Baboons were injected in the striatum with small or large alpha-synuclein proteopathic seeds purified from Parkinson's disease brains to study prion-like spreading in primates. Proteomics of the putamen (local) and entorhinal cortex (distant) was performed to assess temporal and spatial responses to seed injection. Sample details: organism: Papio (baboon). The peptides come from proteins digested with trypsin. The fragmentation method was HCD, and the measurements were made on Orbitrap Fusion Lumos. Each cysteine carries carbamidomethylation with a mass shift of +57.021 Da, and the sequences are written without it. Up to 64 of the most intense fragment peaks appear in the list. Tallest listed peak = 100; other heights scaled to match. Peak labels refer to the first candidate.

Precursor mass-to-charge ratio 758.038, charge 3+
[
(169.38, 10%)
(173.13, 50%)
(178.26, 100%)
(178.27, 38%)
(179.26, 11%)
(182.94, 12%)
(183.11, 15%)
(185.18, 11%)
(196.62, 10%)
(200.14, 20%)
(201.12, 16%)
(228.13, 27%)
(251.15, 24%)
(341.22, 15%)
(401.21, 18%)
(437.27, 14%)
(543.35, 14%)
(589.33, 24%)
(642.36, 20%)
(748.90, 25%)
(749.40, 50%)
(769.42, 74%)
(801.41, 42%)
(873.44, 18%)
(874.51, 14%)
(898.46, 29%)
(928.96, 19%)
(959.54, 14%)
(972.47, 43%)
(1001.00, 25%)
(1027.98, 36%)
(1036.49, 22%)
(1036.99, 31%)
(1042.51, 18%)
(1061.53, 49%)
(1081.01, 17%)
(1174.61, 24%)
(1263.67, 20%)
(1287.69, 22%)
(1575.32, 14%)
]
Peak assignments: 173.13 a2; 183.11 b2-H2O; 201.12 b2; 401.21 y7++; 589.33 y5; 749.40 y13++; 801.41 y7; 928.96 y16++; 972.47 y17++; 1027.98 y18-NH3++; 1036.49 y18++; 1036.99 y18++ isotope
Top candidate: TVQSEDDARQDIIPDVEVSR
Reliability: 90%
Mods: none; Formula: C93H154N28O38; Matched intensity: 35%; Protein match: MAP kinase-activating death domain protein (MADD, A0A2I3M899); Location: 966-985